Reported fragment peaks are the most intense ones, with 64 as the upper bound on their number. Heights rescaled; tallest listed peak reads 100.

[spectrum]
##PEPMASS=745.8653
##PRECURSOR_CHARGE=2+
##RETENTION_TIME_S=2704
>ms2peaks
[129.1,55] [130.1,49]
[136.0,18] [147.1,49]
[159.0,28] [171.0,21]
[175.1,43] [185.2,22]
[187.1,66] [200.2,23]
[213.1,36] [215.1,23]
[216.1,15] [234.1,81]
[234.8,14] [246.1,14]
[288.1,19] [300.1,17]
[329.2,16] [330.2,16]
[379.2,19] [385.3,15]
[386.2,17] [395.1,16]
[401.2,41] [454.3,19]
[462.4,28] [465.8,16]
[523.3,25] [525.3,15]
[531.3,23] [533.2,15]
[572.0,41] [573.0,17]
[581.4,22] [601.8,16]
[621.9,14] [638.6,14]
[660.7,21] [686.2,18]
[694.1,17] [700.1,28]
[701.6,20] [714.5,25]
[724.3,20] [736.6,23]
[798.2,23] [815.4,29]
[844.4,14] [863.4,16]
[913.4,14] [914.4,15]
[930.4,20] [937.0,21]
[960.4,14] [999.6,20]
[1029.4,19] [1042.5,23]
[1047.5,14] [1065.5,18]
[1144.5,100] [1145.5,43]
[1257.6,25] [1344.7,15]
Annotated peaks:
- 147.1: y1
- 234.1: y2
- 462.4: y4
- 533.2: y5
- 581.4: y10(2+)
- 215.1: b2
- 330.2: b3
- 1144.5: b10
- 1257.6: b11
- 1344.7: b12
- 129.1: y1-H2O
- 329.2: y3-H2O
- 815.4: y7-H2O
- 187.1: a2
- 930.4: a8
- 159.0: imm. W
- 1145.5: b10 M+1
Candidate: TLDDGRNWADLSK
Match confidence: very high
Other candidates: n/a
Mods: none; Calculated mass: 1489.7161 Da; Backbone bonds with an ion: 7 of 12; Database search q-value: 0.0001; Protein match: Leucine--tRNA ligase (leuS, A0R7H5); Position in protein: 201-213; Neutral mass: 1489.716 Da; Residues whose order the peaks leave open: T1-L2, D4-W8

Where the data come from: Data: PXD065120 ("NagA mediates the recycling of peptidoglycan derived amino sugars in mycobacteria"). The specimen is from Mycolicibacterium smegmatis. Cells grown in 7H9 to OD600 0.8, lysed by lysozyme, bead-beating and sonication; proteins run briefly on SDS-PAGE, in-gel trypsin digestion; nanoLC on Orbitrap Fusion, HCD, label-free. Sample details: material: whole cells; medium: Middlebrook 7H9; time: mid-exponential phase (OD600 0.8); genotype: wild type. Proteins were cut into peptides with trypsin. The instrument was Orbitrap Fusion. Low-resolution MS/MS; allow 0.5 m/z on fragment masses.